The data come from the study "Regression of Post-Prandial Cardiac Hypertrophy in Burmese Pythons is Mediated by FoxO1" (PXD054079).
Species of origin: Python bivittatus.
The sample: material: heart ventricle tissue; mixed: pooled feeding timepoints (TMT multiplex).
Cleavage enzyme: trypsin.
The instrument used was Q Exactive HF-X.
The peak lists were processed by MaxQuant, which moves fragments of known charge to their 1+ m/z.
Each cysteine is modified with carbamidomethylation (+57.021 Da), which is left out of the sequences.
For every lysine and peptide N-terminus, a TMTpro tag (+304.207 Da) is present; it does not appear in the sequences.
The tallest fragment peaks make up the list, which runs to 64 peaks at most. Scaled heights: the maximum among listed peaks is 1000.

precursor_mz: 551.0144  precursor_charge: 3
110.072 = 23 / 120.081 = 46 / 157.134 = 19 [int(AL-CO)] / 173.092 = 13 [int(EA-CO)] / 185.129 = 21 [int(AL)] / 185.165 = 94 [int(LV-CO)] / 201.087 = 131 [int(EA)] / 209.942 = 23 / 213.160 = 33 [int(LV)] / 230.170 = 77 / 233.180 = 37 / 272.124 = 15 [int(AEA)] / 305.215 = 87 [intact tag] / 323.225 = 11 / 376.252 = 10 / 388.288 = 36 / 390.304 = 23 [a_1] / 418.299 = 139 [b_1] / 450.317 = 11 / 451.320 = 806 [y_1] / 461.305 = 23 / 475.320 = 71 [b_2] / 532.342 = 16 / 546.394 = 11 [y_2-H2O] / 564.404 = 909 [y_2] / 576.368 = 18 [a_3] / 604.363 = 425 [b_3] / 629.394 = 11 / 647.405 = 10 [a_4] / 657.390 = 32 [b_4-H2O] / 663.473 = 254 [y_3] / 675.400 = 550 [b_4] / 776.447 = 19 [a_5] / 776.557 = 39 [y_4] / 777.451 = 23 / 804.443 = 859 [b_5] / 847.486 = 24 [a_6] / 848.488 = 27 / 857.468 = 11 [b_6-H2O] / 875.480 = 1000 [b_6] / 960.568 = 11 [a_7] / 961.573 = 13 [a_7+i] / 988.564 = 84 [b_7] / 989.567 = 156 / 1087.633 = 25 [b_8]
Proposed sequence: IGEAEALVIK (99%)
Modified residues: only the fixed ones
Bond coverage: 9 of 9
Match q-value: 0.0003
From protein: Flotillin (FLOT2, A0A9F2WM40)
Protein positions: 310-319
Species: Python bivittatus
Order taken from the database: none